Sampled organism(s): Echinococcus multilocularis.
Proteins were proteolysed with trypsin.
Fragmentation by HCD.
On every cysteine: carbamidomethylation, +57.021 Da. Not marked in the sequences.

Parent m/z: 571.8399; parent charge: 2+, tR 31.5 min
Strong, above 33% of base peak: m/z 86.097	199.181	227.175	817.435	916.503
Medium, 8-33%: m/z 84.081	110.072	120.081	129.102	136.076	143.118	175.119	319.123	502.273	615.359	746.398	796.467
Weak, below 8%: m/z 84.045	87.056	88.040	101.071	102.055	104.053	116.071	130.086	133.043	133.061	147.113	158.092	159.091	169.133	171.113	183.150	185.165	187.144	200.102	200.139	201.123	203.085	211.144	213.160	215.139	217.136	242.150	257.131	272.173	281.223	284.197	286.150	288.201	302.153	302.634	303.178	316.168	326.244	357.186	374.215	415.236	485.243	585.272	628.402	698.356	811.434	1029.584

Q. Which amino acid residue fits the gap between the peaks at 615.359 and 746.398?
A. The peaks are 131.039 apart, matching methionine (M) with residue mass 131.040.

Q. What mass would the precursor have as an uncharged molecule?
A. (m/z − 1.00728) × 2 = 1141.665 Da.

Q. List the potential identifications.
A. ILVAMLQAQR
Conf.: almost certain, 99%

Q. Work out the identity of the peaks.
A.
ion	m/z
immonium Q-NH3	84.05
immonium L/I	86.10
immonium Q	101.07
immonium M	104.05
internal VA-CO	143.12
y(1)-NH3	158.09
internal VA	171.11
y(1)	175.12
internal LV-CO	185.17
a(2)	199.18
internal QA	200.10
internal AM	203.09
internal LV	213.16
b(2)	227.18
internal LQ	242.15
internal LVA	284.20
y(2)-NH3	286.15
internal VAM	302.15
y(2)	303.18
internal AML	316.17
b(3)	326.24
y(3)-NH3	357.19
y(3)	374.22
internal LVAM	415.24
y(4)-NH3	485.24
y(4)	502.27
y(5)	615.36
y(6)	746.40
y(7)	817.44
y(8)	916.50
y(9)	1029.58

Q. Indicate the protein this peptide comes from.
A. Annexin (EmuJ_000237700, A0A087W1P2), residues 150 to 159.